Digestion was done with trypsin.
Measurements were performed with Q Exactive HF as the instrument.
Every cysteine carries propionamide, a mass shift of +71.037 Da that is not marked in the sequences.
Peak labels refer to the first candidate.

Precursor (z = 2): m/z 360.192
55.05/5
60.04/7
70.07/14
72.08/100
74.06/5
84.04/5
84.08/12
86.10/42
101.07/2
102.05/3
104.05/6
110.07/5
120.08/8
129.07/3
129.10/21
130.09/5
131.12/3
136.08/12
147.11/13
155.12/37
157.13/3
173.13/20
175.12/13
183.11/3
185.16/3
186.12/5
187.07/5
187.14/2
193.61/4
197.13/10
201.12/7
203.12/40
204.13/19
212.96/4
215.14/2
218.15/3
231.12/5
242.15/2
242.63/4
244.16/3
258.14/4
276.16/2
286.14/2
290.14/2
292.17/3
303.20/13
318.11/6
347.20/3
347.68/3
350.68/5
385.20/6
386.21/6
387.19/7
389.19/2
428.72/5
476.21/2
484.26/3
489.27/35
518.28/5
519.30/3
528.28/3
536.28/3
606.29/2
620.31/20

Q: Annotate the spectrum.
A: 147.11: y1 | 204.13: y2 | 303.20: y3 | 489.27: y5 | 620.31: y6 | 231.12: b2 | 129.10: y1-H2O | 130.09: y1-NH3 | 186.12: y2-H2O | 203.12: a2 | 187.07: int(GE) | 286.14: int(GEV) | 318.11: int(MGE) | 72.08: Imm-V | 84.04: Imm-E-H2O | 84.08: Imm-K-NH3 | 102.05: Imm-E | 104.05: Imm-M

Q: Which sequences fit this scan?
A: VMGEVGK (0.98)

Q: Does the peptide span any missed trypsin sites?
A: None.

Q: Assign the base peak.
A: The peak at m/z 72.08 belongs to Imm-V, i.e. the immonium ion of valine.

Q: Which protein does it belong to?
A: ATP-citrate synthase (ACLY, Q32PF2), residues 390 to 396.